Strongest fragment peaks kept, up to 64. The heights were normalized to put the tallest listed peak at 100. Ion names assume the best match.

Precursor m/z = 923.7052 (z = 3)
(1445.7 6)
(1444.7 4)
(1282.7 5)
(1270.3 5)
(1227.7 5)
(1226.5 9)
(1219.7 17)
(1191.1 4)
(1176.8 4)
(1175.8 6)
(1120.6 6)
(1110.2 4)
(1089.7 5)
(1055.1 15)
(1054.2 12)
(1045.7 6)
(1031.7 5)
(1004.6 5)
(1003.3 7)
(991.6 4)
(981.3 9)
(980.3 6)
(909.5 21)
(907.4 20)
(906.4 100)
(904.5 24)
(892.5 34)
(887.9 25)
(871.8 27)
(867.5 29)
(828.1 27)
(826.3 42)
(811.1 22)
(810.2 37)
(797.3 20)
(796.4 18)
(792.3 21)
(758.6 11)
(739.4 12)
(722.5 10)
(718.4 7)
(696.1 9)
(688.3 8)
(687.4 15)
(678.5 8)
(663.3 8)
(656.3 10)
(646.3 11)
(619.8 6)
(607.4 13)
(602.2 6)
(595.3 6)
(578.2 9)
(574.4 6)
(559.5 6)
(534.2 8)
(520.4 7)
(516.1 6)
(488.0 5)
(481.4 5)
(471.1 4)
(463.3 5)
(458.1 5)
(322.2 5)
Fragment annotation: 322.2 = y2, 574.4 = y4, 1003.3 = y8, 488.0 = y12^3, 980.3 = y17^2, 1054.2 = y18^2, 1175.8 = y20^2, 534.2 = b6, 663.3 = b7, 810.2 = b8, 909.5 = b9, 1120.6 = b11, 826.3 = b16^2, 722.5 = y12-H2O^2, 516.1 = b6-H2O, 792.3 = b8-H2O, 892.5 = b9-NH3, 602.2 = b12-H2O^2, 811.1 = b8 isotope
Proposed peptide: SSSASNEFVPNTSDNNN[+0.9840]NSNNHN[+0.9840]M[+15.9949]R (prob. 15%); or SSSASNEFVPNTSDNN[+0.9840]NNSNNHN[+0.9840]M[+15.9949]R (prob. 10%); or SSSASNEFVPNTSDN[+0.9840]NNNSNNHN[+0.9840]M[+15.9949]R (prob. 10%); or SSSASNEFVPNTSDNNNNSN[+0.9840]NHN[+0.9840]M[+15.9949]R (prob. 10%); or anything else (prob. 55%)
Precursor neutral mass: 2768.094 Da

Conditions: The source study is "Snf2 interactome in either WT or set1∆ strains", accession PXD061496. The analysed material came from Saccharomyces cerevisiae. Conditions of this sample: material: Snf2-GFP affinity purification; extract: GFP nanobody pull-down, in-gel trypsin digest. Digested with trypsin. Instrument for these spectra: Orbitrap Fusion. Fragment m/z values are accurate only to about 0.5.